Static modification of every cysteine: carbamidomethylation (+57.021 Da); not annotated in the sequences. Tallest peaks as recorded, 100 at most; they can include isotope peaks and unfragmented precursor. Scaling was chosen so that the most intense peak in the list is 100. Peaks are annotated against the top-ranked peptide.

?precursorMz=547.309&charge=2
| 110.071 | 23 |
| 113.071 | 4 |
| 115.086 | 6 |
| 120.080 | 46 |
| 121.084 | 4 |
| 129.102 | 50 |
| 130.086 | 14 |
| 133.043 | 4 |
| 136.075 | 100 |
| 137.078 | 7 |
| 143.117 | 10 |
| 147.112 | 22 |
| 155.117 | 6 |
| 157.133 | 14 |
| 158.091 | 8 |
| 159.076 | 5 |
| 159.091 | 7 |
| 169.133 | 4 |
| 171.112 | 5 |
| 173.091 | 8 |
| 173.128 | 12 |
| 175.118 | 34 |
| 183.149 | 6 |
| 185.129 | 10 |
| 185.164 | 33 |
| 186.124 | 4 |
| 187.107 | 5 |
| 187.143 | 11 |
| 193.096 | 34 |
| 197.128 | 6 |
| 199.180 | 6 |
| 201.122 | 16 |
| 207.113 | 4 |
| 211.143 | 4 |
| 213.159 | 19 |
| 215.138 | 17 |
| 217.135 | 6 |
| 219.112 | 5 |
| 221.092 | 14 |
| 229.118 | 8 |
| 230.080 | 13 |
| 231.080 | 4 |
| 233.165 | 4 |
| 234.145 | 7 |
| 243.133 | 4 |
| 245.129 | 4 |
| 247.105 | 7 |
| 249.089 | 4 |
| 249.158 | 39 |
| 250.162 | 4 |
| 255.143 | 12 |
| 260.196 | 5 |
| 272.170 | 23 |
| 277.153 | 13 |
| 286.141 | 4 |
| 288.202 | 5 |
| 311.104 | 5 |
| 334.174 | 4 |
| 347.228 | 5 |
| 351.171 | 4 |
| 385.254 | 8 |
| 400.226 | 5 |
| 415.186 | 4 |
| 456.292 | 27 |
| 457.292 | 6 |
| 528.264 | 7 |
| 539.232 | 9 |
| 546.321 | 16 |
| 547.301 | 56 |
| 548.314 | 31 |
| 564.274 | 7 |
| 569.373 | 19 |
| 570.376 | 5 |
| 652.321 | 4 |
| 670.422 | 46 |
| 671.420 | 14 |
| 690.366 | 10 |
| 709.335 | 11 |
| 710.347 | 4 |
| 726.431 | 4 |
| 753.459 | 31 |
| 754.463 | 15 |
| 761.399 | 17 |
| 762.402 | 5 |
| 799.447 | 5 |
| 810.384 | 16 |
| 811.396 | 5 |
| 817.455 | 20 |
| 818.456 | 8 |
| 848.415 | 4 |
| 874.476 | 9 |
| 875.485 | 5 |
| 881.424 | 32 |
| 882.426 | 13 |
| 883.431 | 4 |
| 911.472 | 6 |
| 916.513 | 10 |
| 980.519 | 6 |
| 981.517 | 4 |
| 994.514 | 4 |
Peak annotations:
175.118 → y(1) +R
272.170 → y(2) +P
385.254 → y(3) +I
456.292 → y(4) +A
569.373 → y(5) +L
670.422 → y(6) +T
817.455 → y(7) +M[Oxidation]
980.519 → y(8) +Y
277.153 → b(2) +IY
158.091 → y(1)-NH3
255.143 → y(2)-NH3
753.459 → y(7)-CH4SO
799.447 → y(7)-H2O
400.226 → y(7)-H2O 2+
249.158 → a(2)
547.301 → prec 2+
136.075 → immonium Y
137.078 → immonium Y isotope
250.162 → a(2) isotope
457.292 → y(4) isotope
570.376 → y(5) isotope
671.420 → y(6) isotope
754.463 → y(7)-CH4SO isotope
818.456 → y(7) isotope
981.517 → y(8) isotope
Putative peptide: IYM[Oxidation]TLAIPR
Estimated confidence: confident
PTMs: oxidation on M3
Matched intensity: 40%
Bond coverage: 8 of 8
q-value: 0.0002
Order not shown by the fragments: none
Probable second peptide in the scan: GYLADVELSK (2+), giving y(1) 147.112, b(2) 221.092, y(2) 234.145, b(3) 334.174, y(3) 347.228, y(6) 690.366, y(7) 761.399

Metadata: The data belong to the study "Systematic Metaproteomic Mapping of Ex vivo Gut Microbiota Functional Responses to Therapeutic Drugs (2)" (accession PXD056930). Recorded for this sample: organism: human gut metagenome; material: feces (ex vivo cultured gut microbiota). Digestion protease: trypsin. MS/MS on Orbitrap Exploris 480, fragmentation by HCD.